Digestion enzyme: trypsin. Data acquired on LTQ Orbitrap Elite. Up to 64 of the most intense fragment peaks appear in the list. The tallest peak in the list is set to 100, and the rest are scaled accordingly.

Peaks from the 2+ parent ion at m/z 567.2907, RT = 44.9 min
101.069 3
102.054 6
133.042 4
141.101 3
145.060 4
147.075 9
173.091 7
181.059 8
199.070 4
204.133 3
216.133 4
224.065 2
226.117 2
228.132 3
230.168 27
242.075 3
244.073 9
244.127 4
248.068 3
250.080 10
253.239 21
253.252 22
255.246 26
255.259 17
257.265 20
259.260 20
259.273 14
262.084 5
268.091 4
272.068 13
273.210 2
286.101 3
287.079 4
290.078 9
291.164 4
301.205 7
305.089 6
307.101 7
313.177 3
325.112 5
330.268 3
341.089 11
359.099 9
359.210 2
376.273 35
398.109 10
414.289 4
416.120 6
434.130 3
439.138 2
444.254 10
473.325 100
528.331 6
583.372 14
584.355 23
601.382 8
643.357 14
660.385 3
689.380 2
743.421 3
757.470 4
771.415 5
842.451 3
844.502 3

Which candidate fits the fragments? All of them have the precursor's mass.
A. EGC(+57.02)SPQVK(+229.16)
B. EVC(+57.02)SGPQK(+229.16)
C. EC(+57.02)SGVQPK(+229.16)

Answer: C

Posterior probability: 99%
Peak assignments: {"imm Q": 101.069, "a1+": 102.054, "imm C(cam)": 133.042, "SGV-H2O internal": 226.117, "whole tag": 230.168, "SGV internal": 244.127, "a2+": 262.084, "b2-H2O+": 272.068, "C(+57.02)SG-H2O internal": 287.079, "b2+": 290.078, "C(+57.02)SG internal": 305.089, "b3-H2O+": 359.099, "y1+": 376.273, "b4-H2O+": 416.120, "b4+": 434.130, "y2+": 473.325, "y3-H2O+": 583.372, "y3-NH3+": 584.355, "y3+": 601.382, "y5+": 757.470, "y6+": 844.502}